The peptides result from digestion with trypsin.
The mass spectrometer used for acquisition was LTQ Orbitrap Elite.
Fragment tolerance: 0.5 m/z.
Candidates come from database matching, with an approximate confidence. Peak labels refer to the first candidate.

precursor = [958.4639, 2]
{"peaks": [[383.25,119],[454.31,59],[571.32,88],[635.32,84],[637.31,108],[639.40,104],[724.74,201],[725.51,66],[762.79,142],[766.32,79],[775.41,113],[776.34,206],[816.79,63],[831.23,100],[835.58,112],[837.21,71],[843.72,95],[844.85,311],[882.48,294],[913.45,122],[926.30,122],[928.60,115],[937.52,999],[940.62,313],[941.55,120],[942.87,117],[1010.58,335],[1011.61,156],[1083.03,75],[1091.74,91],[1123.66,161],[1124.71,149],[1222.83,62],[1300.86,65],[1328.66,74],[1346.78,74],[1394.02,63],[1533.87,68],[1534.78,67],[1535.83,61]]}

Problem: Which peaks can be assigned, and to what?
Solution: {"383.25": "y3", "454.31": "y4", "639.40": "y6", "882.48": "y9", "1010.58": "y10", "1123.66": "y11", "1222.83": "y12", "762.79": "y15^2+", "844.85": "y16^2+", "1091.74": "b10", "1533.87": "b15", "835.58": "y16-H2O^2+", "775.41": "b7-H2O", "776.34": "b7-NH3", "1011.61": "y10 iso1", "1534.78": "b15 iso1"}

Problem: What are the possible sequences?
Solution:
  EVYMGNVIQGGEGQAPTR[Label:13C(6)15N(4)], probability 0.99

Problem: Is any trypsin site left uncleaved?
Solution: Missed cleavages: none.